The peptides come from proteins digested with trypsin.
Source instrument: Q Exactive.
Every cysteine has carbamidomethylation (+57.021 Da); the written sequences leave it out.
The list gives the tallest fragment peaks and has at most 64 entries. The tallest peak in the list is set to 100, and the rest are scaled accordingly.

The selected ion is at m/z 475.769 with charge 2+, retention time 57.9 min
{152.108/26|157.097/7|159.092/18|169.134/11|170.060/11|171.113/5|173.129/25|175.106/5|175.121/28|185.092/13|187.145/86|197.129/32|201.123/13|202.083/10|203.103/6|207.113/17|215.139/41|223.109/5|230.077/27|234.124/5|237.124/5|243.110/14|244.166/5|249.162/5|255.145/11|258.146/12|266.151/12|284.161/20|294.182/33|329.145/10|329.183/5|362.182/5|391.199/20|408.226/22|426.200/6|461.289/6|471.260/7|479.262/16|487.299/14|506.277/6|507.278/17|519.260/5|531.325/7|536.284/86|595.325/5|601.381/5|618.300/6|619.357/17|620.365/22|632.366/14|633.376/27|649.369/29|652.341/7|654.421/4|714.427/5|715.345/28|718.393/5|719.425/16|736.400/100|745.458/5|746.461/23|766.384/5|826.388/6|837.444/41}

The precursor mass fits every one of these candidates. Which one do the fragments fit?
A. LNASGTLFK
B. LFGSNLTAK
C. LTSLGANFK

C, that is, LTSLGANFK. Matched fragment ions of the b and y series: 2 for A, 2 for B and 8 for C.

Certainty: 0.99
Annotated peaks: 171.11 internal-LG | 173.13 internal-SL-28 | 187.15 a2 | 197.13 b2-18 | 201.12 internal-SL | 215.14 b2 | 243.11 internal-GAN | 258.15 internal-SLG | 284.16 b3-18 | 294.18 y2 | 329.18 internal-SLGA | 391.20 y3-17 | 408.23 y3 | 479.26 y4 | 519.26 y5-17 | 536.28 y5 | 649.37 y6 | 718.39 y7-18 | 736.40 y7 | 837.44 y8